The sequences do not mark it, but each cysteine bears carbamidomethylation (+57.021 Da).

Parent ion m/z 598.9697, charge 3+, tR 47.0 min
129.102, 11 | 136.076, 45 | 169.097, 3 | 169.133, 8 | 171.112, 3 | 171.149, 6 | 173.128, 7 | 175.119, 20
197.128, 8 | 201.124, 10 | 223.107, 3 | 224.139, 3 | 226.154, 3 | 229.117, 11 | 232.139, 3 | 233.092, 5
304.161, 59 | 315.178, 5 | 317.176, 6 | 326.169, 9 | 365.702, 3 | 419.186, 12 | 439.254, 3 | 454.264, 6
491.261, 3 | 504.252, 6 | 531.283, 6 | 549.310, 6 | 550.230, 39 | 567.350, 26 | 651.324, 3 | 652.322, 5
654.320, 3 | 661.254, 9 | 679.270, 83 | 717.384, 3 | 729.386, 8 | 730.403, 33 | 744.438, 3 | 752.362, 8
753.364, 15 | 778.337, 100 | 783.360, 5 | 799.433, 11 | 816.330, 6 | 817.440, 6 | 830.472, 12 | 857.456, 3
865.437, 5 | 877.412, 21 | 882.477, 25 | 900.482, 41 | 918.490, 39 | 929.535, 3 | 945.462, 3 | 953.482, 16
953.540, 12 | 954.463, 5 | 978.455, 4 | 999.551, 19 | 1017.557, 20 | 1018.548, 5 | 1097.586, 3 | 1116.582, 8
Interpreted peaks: y6 at 778.337 | y5 at 679.270 | y2 at 304.161 | imm(Y) at 136.076 | b8-H2O at 900.482 | b8 at 918.490 | y4 at 550.230 | b6 at 730.403 | b5 at 567.350 | y7 at 877.412 | b9 at 1017.557 | y1 at 175.119 | b9-H2O at 999.551 | y3 at 419.186 | int(EV) at 229.117 | b7-H2O at 799.433 | int(TV) at 201.124 | y5-H2O at 661.254 | int(PEV) at 326.169 | int(TV-CO) at 173.128 | b7 at 817.440 | b4 at 454.264 | y8 at 978.455 | int(PEVL) at 439.254 | b2 at 226.154 | b3-H2O++ at 169.097
Proposed peptide: KPEVLYSTVVEMDER
Chance of being right: 99%
Modifications: none; Elemental formula: C78H127N19O27S; Theoretical neutral mass: 1793.8870 Da; Bond coverage: 12 of 14; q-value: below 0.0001

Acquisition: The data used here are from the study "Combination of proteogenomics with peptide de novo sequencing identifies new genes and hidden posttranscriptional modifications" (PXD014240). The sample comes from Sordaria macrospora. Sample details: strain: R19027 (wild type); genotype: wild type; genome: PRJNA391581; material: mycelium; time: 7 days; medium: BMM liquid medium; method: trypsin digestion, pH 8. Digestion protease: trypsin.